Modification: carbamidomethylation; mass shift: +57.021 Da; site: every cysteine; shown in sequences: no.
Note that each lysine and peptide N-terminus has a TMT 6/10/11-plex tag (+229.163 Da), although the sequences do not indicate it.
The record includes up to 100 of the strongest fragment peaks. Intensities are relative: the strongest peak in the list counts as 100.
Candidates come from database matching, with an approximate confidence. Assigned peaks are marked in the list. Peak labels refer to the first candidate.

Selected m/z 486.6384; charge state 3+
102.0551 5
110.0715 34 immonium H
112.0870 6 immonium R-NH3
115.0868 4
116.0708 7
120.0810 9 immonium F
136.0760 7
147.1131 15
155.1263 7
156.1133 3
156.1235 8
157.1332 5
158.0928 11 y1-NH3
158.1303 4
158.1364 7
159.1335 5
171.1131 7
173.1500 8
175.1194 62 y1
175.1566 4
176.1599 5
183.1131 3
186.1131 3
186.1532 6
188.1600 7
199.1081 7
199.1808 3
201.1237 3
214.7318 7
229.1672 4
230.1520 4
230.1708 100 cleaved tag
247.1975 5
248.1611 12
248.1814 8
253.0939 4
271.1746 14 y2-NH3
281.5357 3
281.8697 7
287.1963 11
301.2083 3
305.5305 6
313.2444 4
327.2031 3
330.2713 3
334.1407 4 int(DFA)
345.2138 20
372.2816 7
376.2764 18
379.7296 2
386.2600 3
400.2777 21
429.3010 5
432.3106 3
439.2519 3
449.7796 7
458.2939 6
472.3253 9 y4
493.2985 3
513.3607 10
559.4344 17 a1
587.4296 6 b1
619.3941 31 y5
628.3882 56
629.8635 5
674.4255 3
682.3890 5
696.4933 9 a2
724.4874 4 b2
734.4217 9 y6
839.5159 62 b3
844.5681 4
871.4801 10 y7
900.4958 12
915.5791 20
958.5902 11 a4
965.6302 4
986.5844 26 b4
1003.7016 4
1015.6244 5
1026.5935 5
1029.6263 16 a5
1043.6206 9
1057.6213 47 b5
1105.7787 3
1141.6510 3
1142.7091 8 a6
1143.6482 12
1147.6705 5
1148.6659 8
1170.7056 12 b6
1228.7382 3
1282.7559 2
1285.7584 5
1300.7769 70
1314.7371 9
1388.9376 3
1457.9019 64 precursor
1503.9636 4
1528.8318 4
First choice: KHDFAIIR - 99%
Elemental formula: C62[13C]8H114N16[15N]2O15
Cleavages seen: 7 of 7
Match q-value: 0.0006
Source protein: 2-oxoadipate dehydrogenase complex component E1 (DHTKD1, Q96HY7)
Position in protein: 827-834
Taxon: Homo sapiens
Observed mass: 1456.893 Da
Residues the ladder does not order: none

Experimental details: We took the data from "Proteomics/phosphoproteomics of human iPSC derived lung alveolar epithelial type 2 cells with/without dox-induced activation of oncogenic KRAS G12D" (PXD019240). The specimen is from Homo sapiens. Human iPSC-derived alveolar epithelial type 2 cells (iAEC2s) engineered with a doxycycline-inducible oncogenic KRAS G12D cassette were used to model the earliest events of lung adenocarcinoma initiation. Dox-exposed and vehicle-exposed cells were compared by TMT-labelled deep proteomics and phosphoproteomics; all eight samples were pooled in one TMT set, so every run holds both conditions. Enzymatic digestion was performed using trypsin. Instrument: Q Exactive HF-X. Charge deconvolution was applied to those fragments whose charge was readable.